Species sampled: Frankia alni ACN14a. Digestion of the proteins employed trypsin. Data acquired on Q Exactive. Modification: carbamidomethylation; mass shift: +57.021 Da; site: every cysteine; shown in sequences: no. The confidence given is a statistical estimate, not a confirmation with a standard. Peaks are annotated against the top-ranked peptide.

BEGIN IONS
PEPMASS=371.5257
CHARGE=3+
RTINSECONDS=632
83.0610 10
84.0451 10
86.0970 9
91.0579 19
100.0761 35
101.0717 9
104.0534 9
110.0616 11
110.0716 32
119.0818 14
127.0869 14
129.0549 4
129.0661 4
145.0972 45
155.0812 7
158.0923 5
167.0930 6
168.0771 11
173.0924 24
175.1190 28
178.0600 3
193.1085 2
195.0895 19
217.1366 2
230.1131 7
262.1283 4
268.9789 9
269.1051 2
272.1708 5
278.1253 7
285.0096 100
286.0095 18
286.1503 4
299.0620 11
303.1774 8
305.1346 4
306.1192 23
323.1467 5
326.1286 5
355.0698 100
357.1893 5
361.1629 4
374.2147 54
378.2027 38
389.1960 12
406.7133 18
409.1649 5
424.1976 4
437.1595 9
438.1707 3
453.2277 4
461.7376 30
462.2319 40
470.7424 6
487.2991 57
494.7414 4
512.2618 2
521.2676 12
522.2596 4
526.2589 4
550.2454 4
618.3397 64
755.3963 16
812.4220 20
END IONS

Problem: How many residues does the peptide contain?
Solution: 10 residues.

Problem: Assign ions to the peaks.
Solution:
m/z 84.0451: Q-NH3 immonium
m/z 86.0970: L/I immonium
m/z 101.0717: Q immonium
m/z 104.0534: M immonium
m/z 110.0716: H immonium
m/z 145.0972: a2
m/z 155.0812: b2-H2O
m/z 158.0923: y1-NH3
m/z 167.0930: internal GH-CO
m/z 173.0924: b2
m/z 175.1190: y1
m/z 195.0895: internal GH
m/z 230.1131: internal TQ
m/z 269.1051: internal HM
m/z 286.1503: y2-NH3
m/z 303.1774: y2
m/z 323.1467: internal QGH
m/z 326.1286: internal GHM
m/z 357.1893: y3-NH3
m/z 374.2147: y3
m/z 378.2027: y6++
m/z 406.7133: y7++
m/z 453.2277: internal HMIA
m/z 462.2319: y8-NH3++
m/z 470.7424: y8++
m/z 487.2991: y4
m/z 512.2618: y9-H2O++
m/z 521.2676: y9++
m/z 618.3397: y5
m/z 755.3963: y6
m/z 812.4220: y7

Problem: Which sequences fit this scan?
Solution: ATQGHMIAQR
Chance of being right: 99%

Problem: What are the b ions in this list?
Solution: b2.

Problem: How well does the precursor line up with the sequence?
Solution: Theory gives m/z 371.5258; the error is then -0.4 ppm.

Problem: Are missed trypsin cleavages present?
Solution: There are none.

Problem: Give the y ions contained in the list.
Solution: y1, y2, y3, y4, y5, y6, y7, y8 and y9.